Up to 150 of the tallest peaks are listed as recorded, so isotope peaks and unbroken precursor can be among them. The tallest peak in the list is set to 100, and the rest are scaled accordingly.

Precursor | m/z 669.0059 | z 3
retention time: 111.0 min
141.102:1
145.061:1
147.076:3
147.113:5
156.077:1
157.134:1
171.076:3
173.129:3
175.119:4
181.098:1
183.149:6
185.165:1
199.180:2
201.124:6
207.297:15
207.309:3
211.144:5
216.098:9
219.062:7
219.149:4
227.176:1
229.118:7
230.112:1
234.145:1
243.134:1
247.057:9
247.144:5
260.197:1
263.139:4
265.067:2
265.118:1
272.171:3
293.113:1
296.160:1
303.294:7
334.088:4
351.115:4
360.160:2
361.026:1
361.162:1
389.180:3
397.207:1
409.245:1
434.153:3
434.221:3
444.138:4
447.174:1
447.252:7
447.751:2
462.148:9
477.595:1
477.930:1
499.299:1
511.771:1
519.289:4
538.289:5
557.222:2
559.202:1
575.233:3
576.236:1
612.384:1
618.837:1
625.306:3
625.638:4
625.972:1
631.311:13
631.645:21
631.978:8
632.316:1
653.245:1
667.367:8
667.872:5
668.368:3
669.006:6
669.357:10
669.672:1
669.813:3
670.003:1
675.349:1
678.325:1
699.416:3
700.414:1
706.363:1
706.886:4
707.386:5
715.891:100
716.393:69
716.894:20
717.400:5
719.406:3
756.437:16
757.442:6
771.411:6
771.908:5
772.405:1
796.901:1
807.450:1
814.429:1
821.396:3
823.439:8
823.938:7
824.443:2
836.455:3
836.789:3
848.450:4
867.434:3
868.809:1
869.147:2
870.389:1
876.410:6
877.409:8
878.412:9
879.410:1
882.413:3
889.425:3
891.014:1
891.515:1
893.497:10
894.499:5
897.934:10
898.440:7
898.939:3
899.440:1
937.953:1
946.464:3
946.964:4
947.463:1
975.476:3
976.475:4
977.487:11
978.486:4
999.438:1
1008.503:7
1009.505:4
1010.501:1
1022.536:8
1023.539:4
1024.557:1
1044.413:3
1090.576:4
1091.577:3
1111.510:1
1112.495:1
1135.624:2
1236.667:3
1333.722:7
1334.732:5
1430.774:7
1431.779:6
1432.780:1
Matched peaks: 175.119 y1, 272.171 y2, 499.299 y4, 612.384 y5, 699.416 y6, 756.437 y7, 893.497 y8, 447.252 y8 2+, 1022.536 y9, 511.771 y9 2+, 1135.624 y10, 1236.667 y11, 618.837 y11 2+, 1333.722 y12, 667.367 y12 2+, 1430.774 y13, 715.891 y13 2+, 823.439 y15 2+, 897.934 y16 2+, 946.464 y17 2+, 631.311 y17 3+, 211.144 b2, 447.174 b4, 575.233 b5, 870.389 b8, 706.886 y13-H2O 2+, 707.386 y13-NH3 2+, 771.411 y14-NH3 2+, 814.429 y15-H2O 2+, 889.425 y16-NH3 2+, 937.953 y17-NH3 2+, 557.222 b5-H2O, 183.149 a2, 669.006 parent 3+, 145.061 GS internal, 173.129 SI-CO internal, 201.124 SI internal, 216.098 SQ internal, 219.062 PC(+45.99)-CO internal, 243.134 IE internal, 247.057 PC(+45.99) internal, 296.160 PPT internal, 334.088 PC(+45.99)S internal, 409.245 PPTI internal, 462.148 PC(+45.99)SQ internal, 538.289 PPTIE internal, 559.202 PC(+45.99)SQP internal, 675.349 PPTIEH internal, 447.751 y8 2+ M+1, 576.236 b5 M+1, 631.645 y17 3+ M+1, 631.978 y17 3+ M+2, 632.316 y17 3+ M+3, 667.872 y12 2+ M+1, 668.368 y12 2+ M+2, 700.414 y6 M+1, 716.393 y13 2+ M+1, 716.894 y13 2+ M+2, 717.400 y13 2+ M+3, 757.442 y7 M+1, 771.908 y14-NH3 2+ M+1, 772.405 y14-NH3 2+ M+2, 823.938 y15 2+ M+1, 824.443 y15 2+ M+2, 894.499 y8 M+1, 898.440 y16 2+ M+1, 898.939 y16 2+ M+2, 899.440 y16 2+ M+3, 946.964 y17 2+ M+1, 947.463 y17 2+ M+2, 1023.539 y9 M+1, 1334.732 y12 M+1, 1431.779 y13 M+1, 1432.780 y13 M+2
Proposed peptide: IPC(+45.99)SQPPTIEHGSINLPR (prob. 0.99)
PTMs: methylthio (MMTS) blocking on C3; Elemental formula: C86H141N25O26S2; Theoretical neutral mass: 2003.9921 Da; Mass error: +1.9 ppm; Matched intensity: 69%; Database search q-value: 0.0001; Taxon: Mus musculus; Precursor neutral mass: 2003.996 Da; Order not shown by the fragments: N15-L16

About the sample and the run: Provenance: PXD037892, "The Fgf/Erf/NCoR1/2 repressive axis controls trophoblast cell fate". Sampled organism(s): Mus musculus. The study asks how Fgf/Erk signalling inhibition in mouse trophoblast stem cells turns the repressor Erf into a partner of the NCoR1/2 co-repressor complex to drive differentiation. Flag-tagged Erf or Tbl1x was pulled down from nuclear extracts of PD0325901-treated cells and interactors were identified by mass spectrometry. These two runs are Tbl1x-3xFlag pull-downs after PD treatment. Sample details: strain: TSGFP trophoblast stem cell line; material: trophoblast stem cells; genotype: Tbl1x-3xFlag overexpression; treatment: PD0325901; dose: 3 µM; extract: anti-FLAG co-immunoprecipitation of nuclear extract, on-bead digest; method: Q Exactive HF. The proteins were cleaved with trypsin. Peptide fragmentation: HCD.